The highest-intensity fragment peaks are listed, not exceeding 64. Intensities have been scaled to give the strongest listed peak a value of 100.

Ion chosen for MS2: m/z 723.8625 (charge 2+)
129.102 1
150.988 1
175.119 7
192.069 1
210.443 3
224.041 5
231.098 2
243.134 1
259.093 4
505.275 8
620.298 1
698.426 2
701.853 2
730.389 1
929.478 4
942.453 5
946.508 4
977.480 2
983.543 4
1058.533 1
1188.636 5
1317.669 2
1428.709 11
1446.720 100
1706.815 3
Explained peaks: 175.119 -> y1, 231.098 -> a2, 259.093 -> b2, 505.275 -> y4, 620.298 -> y5, 929.478 -> y8-NH3, 942.453 -> b8, 946.508 -> y8, 1058.533 -> y9-NH3, 1188.636 -> y10, 1317.669 -> y11, 1446.720 -> precursor
Interpretation: EELEGLRDQTTR
Assignment confidence: almost certain, 99%
Close rivals: none
Modifications: none; Chemical formula: C58H99N19O24; Theoretical neutral mass: 1445.7110 Da; Protein match: 33 kDa chaperonin (hslO, P37565); Protein positions: 280-291; Species: Bacillus subtilis; Observed mass: 1445.710 Da; Order taken from the database: L3-E4, G5-R7, Q9-T11

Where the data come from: The material is from Bacillus subtilis subsp. subtilis str. 168. The sample: strain: 168. Proteolysis was carried out with trypsin. The experiment used Q Exactive as its mass spectrometer.